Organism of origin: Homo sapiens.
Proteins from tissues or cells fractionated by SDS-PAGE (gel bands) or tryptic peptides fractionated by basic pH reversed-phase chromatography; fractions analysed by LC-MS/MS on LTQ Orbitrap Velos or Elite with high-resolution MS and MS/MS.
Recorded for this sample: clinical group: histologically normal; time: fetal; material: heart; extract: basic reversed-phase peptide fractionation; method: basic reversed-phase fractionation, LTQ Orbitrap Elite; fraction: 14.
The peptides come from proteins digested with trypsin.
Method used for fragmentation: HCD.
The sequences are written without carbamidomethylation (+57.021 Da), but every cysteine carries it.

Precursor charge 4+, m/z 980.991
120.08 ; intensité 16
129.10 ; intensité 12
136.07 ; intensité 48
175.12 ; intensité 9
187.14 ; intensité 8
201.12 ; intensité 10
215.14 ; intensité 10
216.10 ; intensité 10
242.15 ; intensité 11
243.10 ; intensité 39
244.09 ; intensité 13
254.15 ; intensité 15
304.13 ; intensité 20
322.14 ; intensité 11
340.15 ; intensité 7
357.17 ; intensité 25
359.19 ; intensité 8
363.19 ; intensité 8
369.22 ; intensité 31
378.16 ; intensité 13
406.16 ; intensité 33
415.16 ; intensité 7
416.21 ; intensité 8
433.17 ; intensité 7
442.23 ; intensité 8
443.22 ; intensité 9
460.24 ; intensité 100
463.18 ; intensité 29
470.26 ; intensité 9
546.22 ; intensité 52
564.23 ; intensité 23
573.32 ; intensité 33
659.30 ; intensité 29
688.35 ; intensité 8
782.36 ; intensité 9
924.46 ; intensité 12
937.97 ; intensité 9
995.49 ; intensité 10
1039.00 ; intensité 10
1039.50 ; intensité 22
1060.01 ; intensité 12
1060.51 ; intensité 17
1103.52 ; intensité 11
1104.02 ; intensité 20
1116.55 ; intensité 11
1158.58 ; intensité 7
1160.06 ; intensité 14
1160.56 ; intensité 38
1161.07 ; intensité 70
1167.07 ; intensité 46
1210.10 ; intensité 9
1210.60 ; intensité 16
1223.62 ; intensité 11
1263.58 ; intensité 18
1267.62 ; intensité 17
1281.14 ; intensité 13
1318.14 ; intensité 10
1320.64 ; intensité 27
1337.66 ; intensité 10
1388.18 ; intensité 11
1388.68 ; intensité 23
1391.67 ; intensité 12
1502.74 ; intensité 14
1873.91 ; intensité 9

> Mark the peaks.
y1-H2O	129.10
imm. Y	136.07
int TL-CO	187.14
int TL	215.14
int TN	216.10
int LQ	242.15
b2	243.10
int QD	244.09
int YGT-H2O	304.13
int YGT	322.14
int LQD	357.17
y3	363.19
a3	378.16
b3	406.16
y4-H2O	442.23
int LTNN	443.22
y4	460.24
b4	463.18
int LLQD	470.26
b5-H2O	546.22
b5	564.23
y5	573.32
b6-H2O	659.30
y6	688.35
y16 2+	937.97
y17 2+	995.49
y18 2+	1060.01
y18 2+ 13C	1060.51
y19 2+	1116.55
y20 2+	1167.07
y21 2+	1223.62
y11	1263.58
y23 2+	1337.66
y24 2+	1388.18
y24 2+ 13C	1388.68
y12	1391.67

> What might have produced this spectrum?
[Acetyl]-AEYGTLLQDLTNNITLEDLEQLKSACKEDIPSEK
Match probability: 99%